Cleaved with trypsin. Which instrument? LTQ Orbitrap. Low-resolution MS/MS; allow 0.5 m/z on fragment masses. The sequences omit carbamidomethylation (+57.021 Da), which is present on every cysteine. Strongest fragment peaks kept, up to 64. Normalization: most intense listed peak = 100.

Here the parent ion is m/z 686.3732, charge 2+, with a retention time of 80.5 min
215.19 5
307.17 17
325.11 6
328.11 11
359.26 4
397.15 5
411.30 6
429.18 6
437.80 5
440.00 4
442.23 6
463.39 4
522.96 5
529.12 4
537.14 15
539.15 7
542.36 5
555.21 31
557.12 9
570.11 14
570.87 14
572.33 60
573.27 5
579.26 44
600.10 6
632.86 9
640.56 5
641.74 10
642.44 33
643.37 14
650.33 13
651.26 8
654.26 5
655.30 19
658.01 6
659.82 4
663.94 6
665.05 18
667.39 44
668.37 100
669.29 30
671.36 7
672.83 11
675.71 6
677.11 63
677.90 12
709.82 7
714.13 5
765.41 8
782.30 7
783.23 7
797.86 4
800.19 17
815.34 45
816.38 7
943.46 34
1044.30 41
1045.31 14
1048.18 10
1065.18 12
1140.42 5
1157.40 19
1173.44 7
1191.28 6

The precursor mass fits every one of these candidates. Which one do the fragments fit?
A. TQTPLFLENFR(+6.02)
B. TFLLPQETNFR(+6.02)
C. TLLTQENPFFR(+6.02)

Choice C, TLLTQENPFFR(+6.02). Ion types: b and y; matched: 5 for A, 7 for B and 13 for C.

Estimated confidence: high, 99%
Assignments: {"677.11": "precursor-H2O++", "572.33": "y4", "815.34": "y6", "579.26": "y9++", "1044.30": "y8", "943.46": "y7", "555.21": "y4-NH3", "1157.40": "y9", "800.19": "b7", "1045.31": "y8 iso1", "328.11": "y2 or b3", "557.12": "b5", "539.15": "b5-H2O", "783.23": "b7-NH3", "1173.44": "b10-H2O", "782.30": "b7-H2O", "816.38": "y6 iso1", "429.18": "b4", "411.30": "b4-H2O", "573.27": "y4 iso1", "215.19": "b2", "1140.42": "y9-NH3"}